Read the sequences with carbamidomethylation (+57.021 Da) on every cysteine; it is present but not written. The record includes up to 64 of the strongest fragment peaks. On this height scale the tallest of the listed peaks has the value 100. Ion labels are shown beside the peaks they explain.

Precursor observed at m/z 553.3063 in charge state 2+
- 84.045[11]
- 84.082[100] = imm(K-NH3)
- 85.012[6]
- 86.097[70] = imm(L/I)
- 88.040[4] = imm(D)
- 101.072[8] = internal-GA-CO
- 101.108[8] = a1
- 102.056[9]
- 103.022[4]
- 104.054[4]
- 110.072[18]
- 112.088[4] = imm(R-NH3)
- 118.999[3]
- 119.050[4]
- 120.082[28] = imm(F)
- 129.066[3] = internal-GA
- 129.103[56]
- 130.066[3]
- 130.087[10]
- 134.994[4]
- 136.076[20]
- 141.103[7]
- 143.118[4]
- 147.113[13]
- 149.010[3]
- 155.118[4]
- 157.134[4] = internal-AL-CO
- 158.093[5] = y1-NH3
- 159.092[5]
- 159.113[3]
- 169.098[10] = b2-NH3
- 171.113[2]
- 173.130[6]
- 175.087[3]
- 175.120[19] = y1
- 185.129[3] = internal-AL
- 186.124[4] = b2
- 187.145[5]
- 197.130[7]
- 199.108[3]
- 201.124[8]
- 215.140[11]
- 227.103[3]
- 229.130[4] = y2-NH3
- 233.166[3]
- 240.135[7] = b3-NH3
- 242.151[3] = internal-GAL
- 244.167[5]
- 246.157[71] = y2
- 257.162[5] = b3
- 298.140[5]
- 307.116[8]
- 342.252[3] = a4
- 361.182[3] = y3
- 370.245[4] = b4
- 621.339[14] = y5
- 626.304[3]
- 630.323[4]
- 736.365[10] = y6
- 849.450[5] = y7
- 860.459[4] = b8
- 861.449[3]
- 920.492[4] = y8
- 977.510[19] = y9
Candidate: KGALDFLDAR, probability 99%
Calculated monoisotopic mass: 1104.5928 Da
Precursor mass error: +4.8 ppm
Share of listed intensity explained: 61%
Bonds covered: 8 of 9
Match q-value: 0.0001
Taxon: Kuenenia stuttgartiensis
Neutral mass: 1104.598 Da
Residues the ladder does not order: F6-L7

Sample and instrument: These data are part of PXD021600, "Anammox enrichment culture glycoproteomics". The study covers Candidatus Kuenenia stuttgartensis and Candidatus Brocadia sapporoensis. Experimental condition: material: enrichment culture biomass. Enzyme: trypsin. Instrument: Q Exactive (fragmentation by HCD).